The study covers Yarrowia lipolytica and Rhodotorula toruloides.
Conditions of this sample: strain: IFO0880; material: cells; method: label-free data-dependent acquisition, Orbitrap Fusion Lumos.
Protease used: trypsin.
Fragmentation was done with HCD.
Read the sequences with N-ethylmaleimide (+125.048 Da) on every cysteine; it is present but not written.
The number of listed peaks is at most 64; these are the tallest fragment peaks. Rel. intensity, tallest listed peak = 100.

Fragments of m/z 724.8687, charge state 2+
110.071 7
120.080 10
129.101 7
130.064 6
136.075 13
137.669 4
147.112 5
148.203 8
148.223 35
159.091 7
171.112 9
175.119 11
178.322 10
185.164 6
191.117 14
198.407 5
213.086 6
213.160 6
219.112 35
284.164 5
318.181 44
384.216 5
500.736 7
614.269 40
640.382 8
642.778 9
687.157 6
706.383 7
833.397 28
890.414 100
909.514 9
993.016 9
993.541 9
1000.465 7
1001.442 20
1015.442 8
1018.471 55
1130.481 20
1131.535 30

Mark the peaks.
120.080 is imm(F) | 175.119 is y1 | 185.164 is int. VI-28 | 191.117 is a2 | 213.160 is int. VI | 219.112 is b2 | 318.181 is b3 | 500.736 is y9-18^2 | 833.397 is y7 | 890.414 is y8 | 1000.465 is y9-18 | 1001.442 is y9-17 | 1018.471 is y9

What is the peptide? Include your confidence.
AFVIQGPNSTMQR
How sure: 99%

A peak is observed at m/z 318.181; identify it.
m/z 318.181 is assigned as b3, that is, the first 3 residues (AFV), charge 1+.

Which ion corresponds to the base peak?
The identity of the m/z 890.414 peak is y8: the last 8 residues (GPNSTMQR), charge 1+.

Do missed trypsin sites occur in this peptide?
There are none.

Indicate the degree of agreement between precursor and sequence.
The m/z calculates to 724.8694, so the error is -0.9 ppm.